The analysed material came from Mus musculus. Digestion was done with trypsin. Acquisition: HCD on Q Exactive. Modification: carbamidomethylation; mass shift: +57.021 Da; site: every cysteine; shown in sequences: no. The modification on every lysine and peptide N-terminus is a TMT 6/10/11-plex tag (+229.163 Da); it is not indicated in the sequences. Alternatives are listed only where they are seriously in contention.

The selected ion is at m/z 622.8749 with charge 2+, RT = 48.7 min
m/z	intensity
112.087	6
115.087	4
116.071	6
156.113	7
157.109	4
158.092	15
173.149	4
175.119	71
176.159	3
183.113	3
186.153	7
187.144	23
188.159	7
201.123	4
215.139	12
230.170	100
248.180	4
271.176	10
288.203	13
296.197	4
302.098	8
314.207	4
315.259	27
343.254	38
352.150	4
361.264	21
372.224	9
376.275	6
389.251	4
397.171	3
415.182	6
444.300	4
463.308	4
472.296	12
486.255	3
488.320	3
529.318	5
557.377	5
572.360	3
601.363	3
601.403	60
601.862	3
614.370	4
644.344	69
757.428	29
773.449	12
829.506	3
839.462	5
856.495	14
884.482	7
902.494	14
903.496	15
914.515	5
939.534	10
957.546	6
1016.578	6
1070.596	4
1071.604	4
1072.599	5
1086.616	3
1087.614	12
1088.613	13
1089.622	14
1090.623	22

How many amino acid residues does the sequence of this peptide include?
9 residues long.

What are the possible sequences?
LQ[Deamidated]GDLVTIR 0.99

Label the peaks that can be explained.
- tag ion, 230.170
- y1+, 175.119
- b4+, 644.344
- y5+, 601.403
- b1+, 343.254
- b5+, 757.428
- a1+, 315.259
- internal TI-CO, 187.144
- y1-NH3+, 158.092
- y8+ M+1, 903.496
- b6+, 856.495
- y8+, 902.494
- y2+, 288.203
- b2+, 472.296
- internal TI, 215.139
- y7+, 773.449
- b7-H2O+, 939.534
- y2-NH3+, 271.176
- y3-NH3+, 372.224
- internal Q[Deamidated]GD, 302.098
- y8-H2O+, 884.482
- internal Q[Deamidated]GDL, 415.182
- b7+, 957.546
- immonium R-NH3, 112.087
- b6-NH3+, 839.462
- b3+, 529.318
- y3+, 389.251
- a2+, 444.300
- internal VT, 201.123
- internal LVT-H2O, 296.197
- internal LVT, 314.207
- y1-H2O+, 157.109
- y4+, 488.320
- internal VT-H2O, 183.113